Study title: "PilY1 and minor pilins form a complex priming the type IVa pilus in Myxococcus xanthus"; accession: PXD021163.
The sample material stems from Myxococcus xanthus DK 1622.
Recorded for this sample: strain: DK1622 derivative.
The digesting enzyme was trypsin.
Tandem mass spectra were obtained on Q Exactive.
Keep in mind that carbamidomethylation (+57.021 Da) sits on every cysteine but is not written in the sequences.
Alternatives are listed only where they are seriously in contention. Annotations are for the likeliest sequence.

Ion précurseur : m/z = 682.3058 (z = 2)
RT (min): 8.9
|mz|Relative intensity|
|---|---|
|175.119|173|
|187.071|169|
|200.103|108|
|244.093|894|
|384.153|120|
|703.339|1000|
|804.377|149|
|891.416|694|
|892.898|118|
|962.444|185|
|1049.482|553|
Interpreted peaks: 175.119 is y(1); 703.339 is y(7); 804.377 is y(8); 891.416 is y(9); 962.444 is y(10); 1049.482 is y(11); 187.071 is b(2); 244.093 is b(3); 384.153 is b(5)-H2O; 200.103 is internal AGA
Putative peptide: DAGASASTPGEASSR
Confidence in the match: 99%
PTMs: none | Precursor mass error: -3.0 ppm | Explained intensity: 97% | Backbone bonds with an ion: 8 of 14 | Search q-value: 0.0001 | Species: Myxococcus xanthus | Neutral mass: 1362.597 Da | Residues whose order the peaks leave open: D1-A2, P9-S14